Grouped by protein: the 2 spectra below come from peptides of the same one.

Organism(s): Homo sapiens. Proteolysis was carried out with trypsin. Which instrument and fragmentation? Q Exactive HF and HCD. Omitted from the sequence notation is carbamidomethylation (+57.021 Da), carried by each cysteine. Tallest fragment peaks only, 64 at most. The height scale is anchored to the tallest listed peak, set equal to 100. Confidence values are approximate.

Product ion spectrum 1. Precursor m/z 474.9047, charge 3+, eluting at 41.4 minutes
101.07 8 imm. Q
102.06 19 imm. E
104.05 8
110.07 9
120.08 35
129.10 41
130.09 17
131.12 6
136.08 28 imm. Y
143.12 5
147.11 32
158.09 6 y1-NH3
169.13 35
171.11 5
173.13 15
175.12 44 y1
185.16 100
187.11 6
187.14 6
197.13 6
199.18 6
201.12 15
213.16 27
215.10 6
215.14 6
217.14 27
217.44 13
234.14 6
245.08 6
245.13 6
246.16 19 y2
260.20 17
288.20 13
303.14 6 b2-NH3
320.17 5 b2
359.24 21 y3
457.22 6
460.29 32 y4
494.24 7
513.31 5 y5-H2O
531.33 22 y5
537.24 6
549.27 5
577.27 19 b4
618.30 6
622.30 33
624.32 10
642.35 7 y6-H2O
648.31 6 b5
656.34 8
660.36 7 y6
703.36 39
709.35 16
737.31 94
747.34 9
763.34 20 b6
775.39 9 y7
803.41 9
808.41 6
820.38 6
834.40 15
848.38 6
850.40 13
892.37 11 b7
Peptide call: YRQEADEATLAR
Chance of being right: 99%

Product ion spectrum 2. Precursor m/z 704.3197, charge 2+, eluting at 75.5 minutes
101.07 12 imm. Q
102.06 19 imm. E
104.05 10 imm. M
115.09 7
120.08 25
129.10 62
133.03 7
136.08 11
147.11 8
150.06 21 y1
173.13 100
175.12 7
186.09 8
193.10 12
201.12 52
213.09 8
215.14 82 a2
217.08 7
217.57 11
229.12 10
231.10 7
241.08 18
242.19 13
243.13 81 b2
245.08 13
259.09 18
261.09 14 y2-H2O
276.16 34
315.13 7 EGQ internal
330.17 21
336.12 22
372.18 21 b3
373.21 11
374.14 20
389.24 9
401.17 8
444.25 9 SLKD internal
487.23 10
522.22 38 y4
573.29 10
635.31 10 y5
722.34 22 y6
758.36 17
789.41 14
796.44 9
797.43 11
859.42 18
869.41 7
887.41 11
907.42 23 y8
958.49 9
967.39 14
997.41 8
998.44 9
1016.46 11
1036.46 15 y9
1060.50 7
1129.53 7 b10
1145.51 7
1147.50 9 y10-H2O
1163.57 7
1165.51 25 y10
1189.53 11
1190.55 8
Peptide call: LEEEGQSLKDEM
Chance of being right: 99%

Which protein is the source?
Glial fibrillary acidic protein (GFAP, P14136).

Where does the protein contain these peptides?
YRQEADEATLAR (172-183), LEEEGQSLKDEM (331-342).

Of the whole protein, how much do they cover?
Residues covered: 24; residues in the protein: 432; coverage: 6%.